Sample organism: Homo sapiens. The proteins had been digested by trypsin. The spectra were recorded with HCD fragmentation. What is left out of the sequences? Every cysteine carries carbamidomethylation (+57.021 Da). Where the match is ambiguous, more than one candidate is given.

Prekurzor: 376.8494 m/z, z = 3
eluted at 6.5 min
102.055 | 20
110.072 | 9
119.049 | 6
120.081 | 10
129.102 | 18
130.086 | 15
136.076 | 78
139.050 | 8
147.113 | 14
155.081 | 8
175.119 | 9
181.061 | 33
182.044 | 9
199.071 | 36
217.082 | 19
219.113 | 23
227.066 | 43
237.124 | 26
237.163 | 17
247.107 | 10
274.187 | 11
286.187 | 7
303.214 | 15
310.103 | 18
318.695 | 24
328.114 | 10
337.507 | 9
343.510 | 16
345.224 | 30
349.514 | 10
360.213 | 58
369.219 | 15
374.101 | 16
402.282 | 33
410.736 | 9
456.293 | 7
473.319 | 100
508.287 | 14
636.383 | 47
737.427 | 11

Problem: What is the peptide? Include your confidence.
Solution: EDM(+15.99)TYAVRK
ID confidence: 99%

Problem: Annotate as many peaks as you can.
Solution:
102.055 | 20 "a1+"
110.072 | 9 "none"
119.049 | 6 "none"
120.081 | 10 "none"
129.102 | 18 "y1-H2O+"
130.086 | 15 "y1-NH3+"
136.076 | 78 "immonium Y"
139.050 | 8 "none"
147.113 | 14 "y1+"
155.081 | 8 "none"
175.119 | 9 "none"
181.061 | 33 "none"
182.044 | 9 "none"
199.071 | 36 "none"
217.082 | 19 "a2+"
219.113 | 23 "none"
227.066 | 43 "b2-H2O+"
237.124 | 26 "none"
237.163 | 17 "y4++"
247.107 | 10 "none"
274.187 | 11 "none"
286.187 | 7 "y2-NH3+"
303.214 | 15 "y2+"
310.103 | 18 "none"
318.695 | 24 "y5++"
328.114 | 10 "b3-CH4SO+"
337.507 | 9 "none"
343.510 | 16 "none"
345.224 | 30 "none"
349.514 | 10 "none"
360.213 | 58 "y6-H2O++"
369.219 | 15 "y6++"
374.101 | 16 "b3-H2O+"
402.282 | 33 "y3+"
410.736 | 9 "none"
456.293 | 7 "y4-NH3+"
473.319 | 100 "y4+"
508.287 | 14 "none"
636.383 | 47 "y5+"
737.427 | 11 "y6+"

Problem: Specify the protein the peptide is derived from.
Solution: Serine/arginine-rich splicing factor 1 (SRSF1, Q07955), residues 166 to 174.

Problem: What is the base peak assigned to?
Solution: It is y4+ at m/z 473.319: the last 4 residues (AVRK), charge 1+.

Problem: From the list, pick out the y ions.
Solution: y1, y2, y3, y4, y5 and y6.